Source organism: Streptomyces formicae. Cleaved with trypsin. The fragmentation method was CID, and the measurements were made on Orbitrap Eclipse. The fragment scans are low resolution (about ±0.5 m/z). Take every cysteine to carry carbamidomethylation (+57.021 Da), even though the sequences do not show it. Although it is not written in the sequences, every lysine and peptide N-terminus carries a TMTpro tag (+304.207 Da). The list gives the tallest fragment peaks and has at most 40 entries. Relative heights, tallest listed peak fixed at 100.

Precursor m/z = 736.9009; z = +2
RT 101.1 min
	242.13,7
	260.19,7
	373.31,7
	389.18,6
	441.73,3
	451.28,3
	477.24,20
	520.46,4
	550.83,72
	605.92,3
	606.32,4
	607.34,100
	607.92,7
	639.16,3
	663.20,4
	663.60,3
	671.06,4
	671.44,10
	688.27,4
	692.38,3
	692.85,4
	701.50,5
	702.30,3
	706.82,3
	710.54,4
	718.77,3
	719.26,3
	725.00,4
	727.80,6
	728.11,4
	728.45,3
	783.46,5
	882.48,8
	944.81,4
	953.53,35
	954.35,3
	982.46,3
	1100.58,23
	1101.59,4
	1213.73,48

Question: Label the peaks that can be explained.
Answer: 242.13 y2-H2O, 260.19 y2, 373.31 y3, 477.24 a2, 520.46 y4, 728.11 prec-H2O(2+), 783.46 b4, 882.48 b5, 953.53 b6, 954.35 b6+i, 1100.58 b7, 1101.59 b7+i, 1213.73 b8

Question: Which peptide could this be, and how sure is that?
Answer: EAYDVAFLQL
Certainty: very strong, 99%